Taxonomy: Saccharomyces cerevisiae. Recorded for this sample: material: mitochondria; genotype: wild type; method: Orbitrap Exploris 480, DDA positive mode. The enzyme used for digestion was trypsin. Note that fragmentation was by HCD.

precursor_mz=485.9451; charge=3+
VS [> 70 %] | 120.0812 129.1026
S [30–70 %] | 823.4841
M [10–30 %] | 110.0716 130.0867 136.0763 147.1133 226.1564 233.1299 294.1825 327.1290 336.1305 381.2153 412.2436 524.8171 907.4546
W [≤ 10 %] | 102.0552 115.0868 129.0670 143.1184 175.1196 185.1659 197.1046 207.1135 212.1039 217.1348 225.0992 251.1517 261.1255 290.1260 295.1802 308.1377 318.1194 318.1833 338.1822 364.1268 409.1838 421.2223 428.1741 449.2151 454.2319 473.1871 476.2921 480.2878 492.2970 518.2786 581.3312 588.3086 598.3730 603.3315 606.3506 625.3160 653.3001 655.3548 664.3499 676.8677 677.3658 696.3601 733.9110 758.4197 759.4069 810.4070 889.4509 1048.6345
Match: FPYPKPQVNLPR (confidence 0.99)
Modified residues: none | Molecular formula: C70H106N18O16 | Calculated monoisotopic mass: 1454.8034 Da | Precursor error: +6.9 ppm | Share of listed intensity explained: 29% | From protein: Mitochondrial inner membrane protease subunit 2 (IMP2, P46972) | Species: Saccharomyces cerevisiae | Precursor neutral mass: 1454.813 Da | Order not shown by the fragments: F1-P2, P6-Q7, V8-P11
Ions assigned: immonium F (120.0812); immonium Y (136.0763); y1 (175.1196); a2 (217.1348); y7(2+) (412.2436); b7-NH3(2+) (421.2223); y8(2+) (476.2921); y9(2+) (524.8171); y5 (598.3730); y10(2+) (606.3506); y7 (823.4841); y9 (1048.6345)